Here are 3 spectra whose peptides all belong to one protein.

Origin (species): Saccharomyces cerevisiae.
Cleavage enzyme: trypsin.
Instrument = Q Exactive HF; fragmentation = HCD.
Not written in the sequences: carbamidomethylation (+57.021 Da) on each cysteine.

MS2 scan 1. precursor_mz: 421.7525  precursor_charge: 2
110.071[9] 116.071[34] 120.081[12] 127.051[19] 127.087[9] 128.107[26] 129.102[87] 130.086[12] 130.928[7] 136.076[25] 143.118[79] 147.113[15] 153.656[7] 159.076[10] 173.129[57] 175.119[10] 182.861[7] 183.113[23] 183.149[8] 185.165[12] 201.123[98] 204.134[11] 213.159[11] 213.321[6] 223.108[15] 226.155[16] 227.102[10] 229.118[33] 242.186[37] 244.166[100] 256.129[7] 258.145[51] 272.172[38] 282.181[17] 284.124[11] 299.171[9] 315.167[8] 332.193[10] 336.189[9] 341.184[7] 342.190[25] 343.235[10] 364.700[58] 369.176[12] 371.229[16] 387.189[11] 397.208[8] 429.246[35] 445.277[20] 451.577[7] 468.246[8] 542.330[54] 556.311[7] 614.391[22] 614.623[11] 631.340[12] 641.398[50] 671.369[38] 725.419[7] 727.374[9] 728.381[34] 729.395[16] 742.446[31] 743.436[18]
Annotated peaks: y1 116.071, a2 201.123, y2-H2O 226.155, b2 229.118, y2 244.166, int(TGV) 258.145, b4-H2O 369.176, int(TGVI) 371.229, b4 387.189, b5-H2O 468.246, y6 614.391, y7-H2O 725.419, y7 743.436
Peptide candidates:
#1 VETGVIKP (0.98)

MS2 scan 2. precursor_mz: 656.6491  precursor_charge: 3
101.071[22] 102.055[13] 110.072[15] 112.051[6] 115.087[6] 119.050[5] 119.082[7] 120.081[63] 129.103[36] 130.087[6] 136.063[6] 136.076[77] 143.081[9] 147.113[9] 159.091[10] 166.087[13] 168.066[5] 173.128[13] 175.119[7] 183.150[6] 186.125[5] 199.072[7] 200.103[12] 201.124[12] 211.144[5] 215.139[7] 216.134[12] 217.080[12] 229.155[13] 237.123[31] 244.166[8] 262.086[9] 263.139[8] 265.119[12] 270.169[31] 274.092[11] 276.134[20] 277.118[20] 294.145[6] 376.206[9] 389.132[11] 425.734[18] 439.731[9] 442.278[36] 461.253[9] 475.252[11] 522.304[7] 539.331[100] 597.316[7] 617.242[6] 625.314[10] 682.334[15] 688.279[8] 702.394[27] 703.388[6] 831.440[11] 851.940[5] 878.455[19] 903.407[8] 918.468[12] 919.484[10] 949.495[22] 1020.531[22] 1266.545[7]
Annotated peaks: immonium E 102.055, immonium F 120.081, immonium Y 136.076, y1 175.119, int(PL-CO) 183.150, int(SE-H2O) 199.072, int(PL) 211.144, b2 216.134, int(SE) 217.080, y5(2+) 270.169, int(PMC) 389.132, y4 442.278, y5-NH3 522.304, y5 539.331, int(PMCVE) 617.242, int(PMCVEA) 688.279, y6 702.394, y7 831.440, b8 903.407, y8 918.468, b11 1266.545
Peptide candidates:
#1 SKPMCVEAFSEYPPLGR (0.99)

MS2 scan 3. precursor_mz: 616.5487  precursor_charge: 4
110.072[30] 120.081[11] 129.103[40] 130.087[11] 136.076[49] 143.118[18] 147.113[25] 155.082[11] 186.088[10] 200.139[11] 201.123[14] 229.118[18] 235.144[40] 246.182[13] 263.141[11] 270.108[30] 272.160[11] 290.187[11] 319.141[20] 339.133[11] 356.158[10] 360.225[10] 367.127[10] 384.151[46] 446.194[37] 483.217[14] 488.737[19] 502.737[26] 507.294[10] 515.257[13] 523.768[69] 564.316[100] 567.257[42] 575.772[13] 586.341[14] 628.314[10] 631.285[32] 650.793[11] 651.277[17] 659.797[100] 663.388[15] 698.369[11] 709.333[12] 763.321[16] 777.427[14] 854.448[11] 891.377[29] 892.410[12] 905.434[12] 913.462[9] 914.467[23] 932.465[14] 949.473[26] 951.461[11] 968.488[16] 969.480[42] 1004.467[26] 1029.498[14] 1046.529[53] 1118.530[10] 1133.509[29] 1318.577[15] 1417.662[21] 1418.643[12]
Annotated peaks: immonium H 110.072, immonium F 120.081, y1-H2O 129.103, y1-NH3 130.087, y1 147.113, int(PG) 155.082, int(QG) 186.088, a2 201.123, b2 229.118, y2 246.182, int(PGD) 270.108, int(GFN) 319.141, y3 360.225, int(PGDN) 384.151, b7(2+) 446.194, int(PGDNV) 483.217, b8(2+) 502.737, y4 507.294, y10-NH3(2+) 515.257, y10(2+) 523.768, y5 564.316, b9(2+) 567.257, b10(2+) 631.285, b11-H2O(2+) 650.793, b11(2+) 659.797, y6 663.388, b12(2+) 709.333, b6 763.321, y7 777.427, b7 891.377, y9 949.473, b8 1004.467, y10-NH3 1029.498, y10 1046.529, b9 1133.509, b11 1318.577, b12 1417.662
Peptide candidates:
#1 VEMHHEQLEQGVPGDNVGFNVK (0.99)

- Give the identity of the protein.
  Elongation factor 1-alpha (TEF1, P02994).

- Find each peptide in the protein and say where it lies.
  VETGVIKP (265-272), VEMHHEQLEQGVPGDNVGFNVK (290-311), SKPMCVEAFSEYPPLGR (405-421).

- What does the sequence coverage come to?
  The coverage comes to 47 of 458 residues, or 10%.